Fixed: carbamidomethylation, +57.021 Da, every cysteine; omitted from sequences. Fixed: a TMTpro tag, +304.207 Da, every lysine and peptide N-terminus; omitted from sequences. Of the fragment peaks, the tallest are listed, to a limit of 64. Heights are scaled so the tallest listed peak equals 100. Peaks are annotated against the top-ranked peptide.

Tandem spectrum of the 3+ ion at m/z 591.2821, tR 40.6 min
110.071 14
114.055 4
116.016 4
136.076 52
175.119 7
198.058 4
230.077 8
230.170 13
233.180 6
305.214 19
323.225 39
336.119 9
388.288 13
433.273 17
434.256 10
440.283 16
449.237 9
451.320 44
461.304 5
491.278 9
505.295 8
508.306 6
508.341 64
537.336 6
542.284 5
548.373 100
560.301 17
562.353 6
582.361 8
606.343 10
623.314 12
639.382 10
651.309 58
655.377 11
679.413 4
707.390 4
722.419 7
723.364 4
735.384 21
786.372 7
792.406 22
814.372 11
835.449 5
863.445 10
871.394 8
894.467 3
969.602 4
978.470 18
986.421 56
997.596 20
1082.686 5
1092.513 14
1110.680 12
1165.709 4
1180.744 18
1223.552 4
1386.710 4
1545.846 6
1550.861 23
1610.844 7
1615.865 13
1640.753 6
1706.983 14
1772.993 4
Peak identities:
451.320  y1
508.341  y2
639.382  y3
434.256  b1
491.278  b2
651.309  b3
814.372  b4
871.394  b5
986.421  b6
722.419  y4-CH4SO
894.467  y6-CH4SO
623.314  a3
786.372  a4
336.119  int. YGD
136.076  immonium Y
305.214  cleaved tag
Peptide call: EGCYGDM(+15.99)MGK
Confidence: 50%
Other candidates: EGCYGDMM(+15.99)GK - 50%
From protein: Versican core protein (Fragments) (Vcan, Q9ERB4)
Observed mass: 1770.824 Da

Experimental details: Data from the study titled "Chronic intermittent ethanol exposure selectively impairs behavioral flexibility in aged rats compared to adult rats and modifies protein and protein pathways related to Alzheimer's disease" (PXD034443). Organism: Rattus norvegicus. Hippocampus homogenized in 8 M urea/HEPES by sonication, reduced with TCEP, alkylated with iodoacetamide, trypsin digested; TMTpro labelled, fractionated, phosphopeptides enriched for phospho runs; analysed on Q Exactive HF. Sample details: material: hippocampus; time: young adult (8 weeks old at start); tmt mix: ethanol gavage and water gavage rats; fraction: 19. Proteins were digested with trypsin. The instrument in this experiment was Q Exactive HF.